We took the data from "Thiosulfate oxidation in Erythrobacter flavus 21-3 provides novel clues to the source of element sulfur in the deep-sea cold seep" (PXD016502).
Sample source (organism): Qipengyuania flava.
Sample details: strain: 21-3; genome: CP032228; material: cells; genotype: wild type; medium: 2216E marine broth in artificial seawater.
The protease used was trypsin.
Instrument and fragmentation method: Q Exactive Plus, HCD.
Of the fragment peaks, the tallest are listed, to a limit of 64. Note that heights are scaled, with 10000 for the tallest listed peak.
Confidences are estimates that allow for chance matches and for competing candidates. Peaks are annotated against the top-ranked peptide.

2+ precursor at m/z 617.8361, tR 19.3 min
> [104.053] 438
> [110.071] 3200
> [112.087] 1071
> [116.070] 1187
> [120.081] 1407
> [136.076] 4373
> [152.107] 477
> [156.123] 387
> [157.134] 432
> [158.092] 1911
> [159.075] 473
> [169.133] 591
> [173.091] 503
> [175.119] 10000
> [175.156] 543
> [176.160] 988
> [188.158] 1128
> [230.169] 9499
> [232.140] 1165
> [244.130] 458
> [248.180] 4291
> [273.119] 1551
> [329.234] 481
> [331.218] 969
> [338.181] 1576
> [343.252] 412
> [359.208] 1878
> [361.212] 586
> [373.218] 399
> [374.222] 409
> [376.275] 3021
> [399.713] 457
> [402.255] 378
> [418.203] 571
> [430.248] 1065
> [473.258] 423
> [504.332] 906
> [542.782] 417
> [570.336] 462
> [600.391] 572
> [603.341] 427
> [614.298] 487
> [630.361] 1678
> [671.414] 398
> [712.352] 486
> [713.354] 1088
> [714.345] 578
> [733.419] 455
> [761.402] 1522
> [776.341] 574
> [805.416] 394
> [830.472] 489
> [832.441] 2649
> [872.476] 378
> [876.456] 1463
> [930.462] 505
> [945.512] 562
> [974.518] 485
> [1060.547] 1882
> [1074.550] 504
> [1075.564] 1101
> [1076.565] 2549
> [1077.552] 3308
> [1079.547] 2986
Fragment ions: 175.119 is y1 +R, 805.416 is y7, 876.456 is y8 +A, 359.208 is b1 +(+229.16)-E, 430.248 is b2 +A, 630.361 is b4 +LS, 761.402 is b5 +M, 832.441 is b6 +A, 945.512 is b7 +I, 1060.547 is b8 +D, 158.092 is y1-NH3, 273.119 is y2-NH3, 331.218 is a1, 402.255 is a2, 104.053 is Imm-M, 112.087 is Imm-R-NH3, 230.169 is tag ion
Putative peptide: (+229.16)-EALSMAIDR
Probability: 99%
Could also be: none
Calculated monoisotopic mass: 1233.6590 Da
Mass error: -1.1 ppm
Bond coverage: 7 of 8
Order not fixed by the main ion series: L3-S4